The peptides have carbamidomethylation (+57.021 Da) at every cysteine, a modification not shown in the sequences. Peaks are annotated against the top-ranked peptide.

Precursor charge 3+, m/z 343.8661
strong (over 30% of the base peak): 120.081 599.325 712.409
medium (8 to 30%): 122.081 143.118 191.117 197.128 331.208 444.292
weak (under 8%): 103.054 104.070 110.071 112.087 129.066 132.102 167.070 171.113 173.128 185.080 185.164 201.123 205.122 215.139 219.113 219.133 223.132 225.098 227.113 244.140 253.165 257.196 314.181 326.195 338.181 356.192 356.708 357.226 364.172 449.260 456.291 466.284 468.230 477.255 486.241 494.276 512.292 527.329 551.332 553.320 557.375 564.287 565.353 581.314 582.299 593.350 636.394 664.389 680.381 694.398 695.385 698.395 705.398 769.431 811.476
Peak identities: 120.08 immonium F, 712.41 y6, 599.33 y5, 143.12 int. AV-CO, 191.12 a2, 694.40 y6-H2O, 811.48 y7, 581.31 y5-H2O, 171.11 int. AV, 357.23 int. ISR, 356.19 y3, 695.39 y6-NH3, 582.30 y5-NH3, 356.71 y6(2+), 110.07 immonium H, 512.29 y4, 219.13 y2, 219.11 b2, 456.29 int. VISR, 132.10 y1, 244.14 int. SR, 338.18 y3-H2O, 468.23 int. SRHS, 225.10 int. HS, 201.12 y2-H2O, 112.09 immonium R-NH3
First choice: FAVISRHSL [confident]
PTMs: none; Elemental formula: C47H76N14O12; Error: -0.2 ppm; Matched intensity: 68%; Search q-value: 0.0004

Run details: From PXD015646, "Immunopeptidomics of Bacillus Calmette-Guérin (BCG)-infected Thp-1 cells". Recorded for this sample: organism: Homo sapiens infected with Mycobacterium bovis BCG; strain: THP-1; material: macrophage-like cells (PMA-differentiated); treatment: infection with BCG-GFP; extract: HLA class I-bound peptides (W6/32 immunoprecipitation); fraction: pooled odd HPLC fractions. No digest: the peptides were measured without adding a protease. Measured on Orbitrap Fusion Lumos.